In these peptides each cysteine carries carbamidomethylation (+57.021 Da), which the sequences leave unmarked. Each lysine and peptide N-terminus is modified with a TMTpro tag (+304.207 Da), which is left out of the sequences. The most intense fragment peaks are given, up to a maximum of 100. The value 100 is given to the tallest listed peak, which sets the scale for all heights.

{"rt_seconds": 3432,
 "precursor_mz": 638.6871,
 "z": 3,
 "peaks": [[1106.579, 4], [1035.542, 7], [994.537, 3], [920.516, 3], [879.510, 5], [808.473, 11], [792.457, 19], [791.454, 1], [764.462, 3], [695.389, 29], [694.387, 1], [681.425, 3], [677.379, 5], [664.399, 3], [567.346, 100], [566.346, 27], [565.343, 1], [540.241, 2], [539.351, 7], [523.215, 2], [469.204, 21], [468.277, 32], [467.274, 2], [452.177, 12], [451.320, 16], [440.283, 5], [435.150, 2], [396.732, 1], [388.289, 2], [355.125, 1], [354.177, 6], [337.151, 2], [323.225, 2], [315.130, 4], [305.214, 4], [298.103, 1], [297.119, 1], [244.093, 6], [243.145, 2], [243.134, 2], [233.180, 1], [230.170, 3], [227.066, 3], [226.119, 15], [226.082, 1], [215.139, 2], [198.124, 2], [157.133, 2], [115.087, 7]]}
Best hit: YVPQQDALEDK, confident
Molecular formula: C73[13C]14H138N16[15N]4O27
Calculated monoisotopic mass: 1913.0391 Da
Mass error: +0.2 ppm
Intensity explained: 87%
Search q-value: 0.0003
Protein: FERM, ARHGEF and pleckstrin domain-containing protein 1 (Farp1, F1LYQ8)
Protein's organism: Rattus norvegicus
Neutral mass: 1913.039 Da
Peak assignments: int(PQ-CO) = 198.12 | int(LE-CO) = 215.14 | int(PQ) = 226.12 | int(LE) = 243.13 | int(QD) = 244.09 | cleaved tag = 305.21 | int(QDA) = 315.13 | int(PQQ) = 354.18 | a1 = 440.28 | y1 = 451.32 | b1 = 468.28 | int(PQQD) = 469.20 | a2 = 539.35 | int(PQQDA) = 540.24 | y2 = 566.35 | b2 = 567.35 | b3 = 664.40 | y3-H2O = 677.38 | y3 = 695.39 | a4 = 764.46 | y4-NH3 = 791.45 | b4 = 792.46 | y4 = 808.47 | y5 = 879.51 | b5 = 920.52 | y6 = 994.54 | b6 = 1035.54 | b7 = 1106.58

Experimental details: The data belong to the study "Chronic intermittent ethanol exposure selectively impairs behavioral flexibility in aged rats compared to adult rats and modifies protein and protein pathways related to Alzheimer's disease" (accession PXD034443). The sample analysed here came from Rattus norvegicus. Sample conditions: material: hippocampus; time: young adult (8 weeks old at start); tmt mix: ethanol gavage and water gavage rats; fraction: 19. Digestion enzyme: trypsin. Data were collected on Q Exactive HF.